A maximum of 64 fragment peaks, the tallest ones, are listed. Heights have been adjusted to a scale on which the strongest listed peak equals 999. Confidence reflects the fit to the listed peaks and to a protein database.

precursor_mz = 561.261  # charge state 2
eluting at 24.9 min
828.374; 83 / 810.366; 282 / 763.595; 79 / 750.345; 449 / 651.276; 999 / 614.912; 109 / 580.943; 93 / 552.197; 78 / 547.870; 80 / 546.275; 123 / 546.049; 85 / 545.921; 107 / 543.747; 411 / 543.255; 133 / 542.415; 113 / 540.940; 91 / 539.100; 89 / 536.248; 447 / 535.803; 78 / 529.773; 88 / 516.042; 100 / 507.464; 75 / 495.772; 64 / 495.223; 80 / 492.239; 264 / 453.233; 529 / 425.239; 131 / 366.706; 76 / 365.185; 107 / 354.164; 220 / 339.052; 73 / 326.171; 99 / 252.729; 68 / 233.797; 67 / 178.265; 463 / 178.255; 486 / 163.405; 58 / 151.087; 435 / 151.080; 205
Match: EEIVDGNAKM[+15.9949], 99%
Modified residues: oxidation on M10
Species: Homo sapiens
Neutral mass: 1120.507 Da
Order taken from the database: E1-I3, G6-N7, K9-M10
Fragment ions:
365.185,y3
536.248,y5
651.276,y6
750.345,y7
828.374,b8
354.164,b3-H2O
453.233,b4-H2O
810.366,b8-H2O

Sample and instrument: The sample was obtained from Homo sapiens. Experimental condition: material: brain tumor tissue; clinical group: medulloblastoma; extract: HLA class I immunoprecipitation (W6/32). No protease was used to prepare these peptides. MS/MS on Orbitrap Fusion Lumos, fragmentation by CID.